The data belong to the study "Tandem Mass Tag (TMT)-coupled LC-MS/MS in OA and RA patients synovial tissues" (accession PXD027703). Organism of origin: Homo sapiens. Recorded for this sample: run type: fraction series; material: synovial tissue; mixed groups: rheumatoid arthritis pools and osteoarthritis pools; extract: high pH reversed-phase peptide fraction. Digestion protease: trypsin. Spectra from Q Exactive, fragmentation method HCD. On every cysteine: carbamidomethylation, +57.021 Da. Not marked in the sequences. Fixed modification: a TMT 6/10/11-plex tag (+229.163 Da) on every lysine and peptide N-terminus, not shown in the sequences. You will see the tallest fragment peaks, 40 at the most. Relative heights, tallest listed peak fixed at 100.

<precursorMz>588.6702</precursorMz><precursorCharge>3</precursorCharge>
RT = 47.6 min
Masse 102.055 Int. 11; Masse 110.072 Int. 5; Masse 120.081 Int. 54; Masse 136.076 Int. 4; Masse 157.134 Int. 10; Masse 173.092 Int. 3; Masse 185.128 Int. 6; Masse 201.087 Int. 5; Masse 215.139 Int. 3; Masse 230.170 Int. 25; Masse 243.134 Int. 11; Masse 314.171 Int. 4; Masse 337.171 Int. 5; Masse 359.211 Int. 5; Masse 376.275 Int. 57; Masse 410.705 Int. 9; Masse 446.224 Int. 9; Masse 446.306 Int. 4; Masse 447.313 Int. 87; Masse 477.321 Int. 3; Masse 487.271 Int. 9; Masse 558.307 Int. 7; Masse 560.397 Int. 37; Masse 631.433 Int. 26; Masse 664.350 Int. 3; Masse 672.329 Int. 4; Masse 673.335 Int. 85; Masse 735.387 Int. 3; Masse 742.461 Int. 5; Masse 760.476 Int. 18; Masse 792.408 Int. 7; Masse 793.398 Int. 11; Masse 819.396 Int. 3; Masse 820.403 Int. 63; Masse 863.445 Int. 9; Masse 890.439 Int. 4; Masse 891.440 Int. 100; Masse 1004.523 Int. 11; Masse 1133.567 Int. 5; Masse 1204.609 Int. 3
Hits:
- EQADFAIEALAK, weak
- EQADFALEALAK, weak
The sequence fits with Ile and with Leu.
Peak labels, assuming the first:
Masse 102.055 Int. 11 (immonium E); Masse 110.072 Int. 5 (unknown); Masse 120.081 Int. 54 (immonium F); Masse 136.076 Int. 4 (unknown); Masse 157.134 Int. 10 (internal AI-28); Masse 173.092 Int. 3 (internal EA-28); Masse 185.128 Int. 6 (internal AI); Masse 201.087 Int. 5 (internal EA); Masse 215.139 Int. 3 (internal IE-28); Masse 230.170 Int. 25 (cleaved tag); Masse 243.134 Int. 11 (internal IE); Masse 314.171 Int. 4 (internal AIE); Masse 337.171 Int. 5 (unknown); Masse 359.211 Int. 5 (b1); Masse 376.275 Int. 57 (y1); Masse 410.705 Int. 9 (unknown); Masse 446.224 Int. 9 (unknown); Masse 446.306 Int. 4 (unknown); Masse 447.313 Int. 87 (y2); Masse 477.321 Int. 3 (unknown); Masse 487.271 Int. 9 (b2); Masse 558.307 Int. 7 (b3); Masse 560.397 Int. 37 (y3); Masse 631.433 Int. 26 (y4); Masse 664.350 Int. 3 (unknown); Masse 672.329 Int. 4 (unknown); Masse 673.335 Int. 85 (b4); Masse 735.387 Int. 3 (unknown); Masse 742.461 Int. 5 (y5-18); Masse 760.476 Int. 18 (y5); Masse 792.408 Int. 7 (a5); Masse 793.398 Int. 11 (unknown); Masse 819.396 Int. 3 (unknown); Masse 820.403 Int. 63 (b5); Masse 863.445 Int. 9 (a6); Masse 890.439 Int. 4 (unknown); Masse 891.440 Int. 100 (b6); Masse 1004.523 Int. 11 (b7); Masse 1133.567 Int. 5 (b8); Masse 1204.609 Int. 3 (b9)